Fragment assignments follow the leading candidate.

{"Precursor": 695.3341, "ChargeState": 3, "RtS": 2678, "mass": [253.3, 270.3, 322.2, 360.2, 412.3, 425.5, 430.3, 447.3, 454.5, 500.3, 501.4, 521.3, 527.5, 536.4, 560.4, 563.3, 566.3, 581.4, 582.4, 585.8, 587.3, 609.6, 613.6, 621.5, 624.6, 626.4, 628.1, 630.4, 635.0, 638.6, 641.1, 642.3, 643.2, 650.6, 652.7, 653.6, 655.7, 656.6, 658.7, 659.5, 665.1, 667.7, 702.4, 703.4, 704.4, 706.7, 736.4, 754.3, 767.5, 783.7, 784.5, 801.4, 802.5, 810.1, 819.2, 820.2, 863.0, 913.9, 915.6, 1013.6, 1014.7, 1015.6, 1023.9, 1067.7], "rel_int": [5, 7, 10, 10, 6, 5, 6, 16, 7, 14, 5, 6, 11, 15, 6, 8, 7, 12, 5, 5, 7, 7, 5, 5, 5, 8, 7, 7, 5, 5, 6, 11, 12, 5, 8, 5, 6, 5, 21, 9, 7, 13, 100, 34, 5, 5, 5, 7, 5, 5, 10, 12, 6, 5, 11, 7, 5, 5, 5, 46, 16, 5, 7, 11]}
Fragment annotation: 536.4 [y10²⁺], 500.3 [b4], 587.3 [b5], 702.4 [b6], 801.4 [b7], 1013.6 [b9], 360.2 [y4-H2O], 447.3 [y5-H2O], 527.5 [y10-H2O²⁺], 642.3 [y12²⁺ or b11²⁺], 501.4 [b4 iso1], 703.4 [b6 iso1], 1014.7 [b9 iso1]
Peptide: TRLESDVPDLREIGSSGSK, carrying a calcium ion in place of two protons (+37.947 Da) at an undetermined site
Confidence: strong, 90%

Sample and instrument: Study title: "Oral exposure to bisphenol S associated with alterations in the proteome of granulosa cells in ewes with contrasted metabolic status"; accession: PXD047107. The sample derives from Ovis aries. Sample conditions: strain: Ile-de-France; material: granulosa cells from preovulatory follicles; fraction: gel band 2. Digested with trypsin. Note that the instrument was LTQ Orbitrap Velos. The fragment scans are low resolution (about ±0.5 m/z).